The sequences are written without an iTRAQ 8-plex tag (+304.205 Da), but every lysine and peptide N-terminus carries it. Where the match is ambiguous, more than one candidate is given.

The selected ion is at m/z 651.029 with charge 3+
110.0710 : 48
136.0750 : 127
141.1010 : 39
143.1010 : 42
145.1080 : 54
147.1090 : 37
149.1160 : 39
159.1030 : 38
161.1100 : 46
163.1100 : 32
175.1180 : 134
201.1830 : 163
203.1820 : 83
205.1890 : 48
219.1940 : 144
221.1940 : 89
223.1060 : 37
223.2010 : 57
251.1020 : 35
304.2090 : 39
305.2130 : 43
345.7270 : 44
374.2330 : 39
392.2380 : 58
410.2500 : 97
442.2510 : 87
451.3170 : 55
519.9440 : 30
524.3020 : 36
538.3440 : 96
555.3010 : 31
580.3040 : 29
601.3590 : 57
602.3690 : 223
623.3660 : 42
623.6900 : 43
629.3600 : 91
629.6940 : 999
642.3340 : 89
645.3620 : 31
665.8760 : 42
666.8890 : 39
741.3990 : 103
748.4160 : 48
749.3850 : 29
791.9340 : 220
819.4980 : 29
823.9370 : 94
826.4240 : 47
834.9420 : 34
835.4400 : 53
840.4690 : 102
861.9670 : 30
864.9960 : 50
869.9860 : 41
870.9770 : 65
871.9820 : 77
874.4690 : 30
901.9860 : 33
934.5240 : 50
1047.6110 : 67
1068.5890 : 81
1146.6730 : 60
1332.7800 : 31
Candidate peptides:
1. SYSVVLDEM(ox)KR 0.99
Formula: C71[13C]14H143N21[15N]2O26S | Calculated monoisotopic mass: 1950.0706 Da | Share of listed intensity explained: 41% | From protein: H(+)-transporting two-sector ATPase (PTTT1_LOCUS9686, A0A8J9X105) | Residues: 490-500 | Residues the ladder does not order: L6-D7, E8-M9
Annotation: [(175.1180, "y1"), (304.2090, "y2++"), (442.2510, "y4++"), (392.2380, "b1"), (555.3010, "b2"), (642.3340, "b3"), (741.3990, "b4"), (840.4690, "b5"), (1068.5890, "b7"), (410.2500, "y4-CH4SO++"), (1146.6730, "y7-CH4SO"), (629.6940, "precursor-CH4SO+++"), (645.3620, "precursor-NH3+++"), (136.0750, "imm(Y)")]

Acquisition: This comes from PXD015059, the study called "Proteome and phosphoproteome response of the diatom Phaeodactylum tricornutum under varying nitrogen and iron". Origin (species): Phaeodactylum tricornutum. Trypsin digestion, iTRAQ 8-plex labelling, fractionation, IMAC phosphopeptide enrichment for phospho runs, LC-MS/MS on LTQ Orbitrap Velos or Velos Pro. The sample: material: cells. The proteins had been digested by trypsin. What were the spectra measured on? LTQ Orbitrap Velos.